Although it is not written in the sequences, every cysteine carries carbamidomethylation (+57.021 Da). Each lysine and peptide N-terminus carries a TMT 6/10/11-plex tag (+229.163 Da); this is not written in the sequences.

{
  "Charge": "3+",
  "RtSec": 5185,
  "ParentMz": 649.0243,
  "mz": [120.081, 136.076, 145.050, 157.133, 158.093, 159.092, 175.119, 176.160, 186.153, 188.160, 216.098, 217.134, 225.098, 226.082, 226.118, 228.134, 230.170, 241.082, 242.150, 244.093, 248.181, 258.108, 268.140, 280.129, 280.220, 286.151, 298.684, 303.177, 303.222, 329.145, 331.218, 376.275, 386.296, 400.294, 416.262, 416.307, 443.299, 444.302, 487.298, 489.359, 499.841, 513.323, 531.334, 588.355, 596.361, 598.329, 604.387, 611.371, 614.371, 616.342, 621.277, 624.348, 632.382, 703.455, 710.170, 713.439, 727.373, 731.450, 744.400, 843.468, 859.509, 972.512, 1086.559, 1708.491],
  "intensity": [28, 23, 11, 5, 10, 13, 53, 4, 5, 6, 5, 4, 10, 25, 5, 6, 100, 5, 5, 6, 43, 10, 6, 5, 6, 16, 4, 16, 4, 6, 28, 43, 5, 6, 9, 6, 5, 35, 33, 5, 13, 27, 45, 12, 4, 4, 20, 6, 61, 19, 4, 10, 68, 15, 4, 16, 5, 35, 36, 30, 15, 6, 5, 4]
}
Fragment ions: 175.119 [y1], 303.177 [y2], 416.262 [y3], 487.298 [y4], 616.342 [y5], 744.400 [y6], 843.468 [y7], 972.512 [y8], 1086.559 [y9], 331.218 [b1], 444.302 [b2], 531.334 [b3], 632.382 [b4], 731.450 [b5], 859.509 [b6], 158.093 [y1-NH3], 286.151 [y2-NH3], 598.329 [y5-H2O], 727.373 [y6-NH3], 513.323 [b3-H2O], 614.371 [b4-H2O], 713.439 [b5-H2O], 303.222 [a1], 416.307 [a2], 604.387 [a4], 703.455 [a5], 216.098 [NE-CO internal], 226.082 [NE-H2O internal], 228.134 [VQ internal], 242.150 [LQ internal], 244.093 [NE internal], 258.108 [QE internal], 329.145 [QEA internal], 230.170 [cleaved tag]
Peptide matches:
1. TLSTVQNEVQEALQR [99%]
Molecular formula: C79[13C]4H142N23[15N]O29; Calculated mass: 1944.0479 Da; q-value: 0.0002; Stretches of unproven order: none

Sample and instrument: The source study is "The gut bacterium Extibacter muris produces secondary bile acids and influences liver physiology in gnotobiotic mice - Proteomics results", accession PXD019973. Source species: Mus musculus. Recorded for this sample: material: liver. Cleavage enzyme: trypsin. The instrument was Q Exactive HF.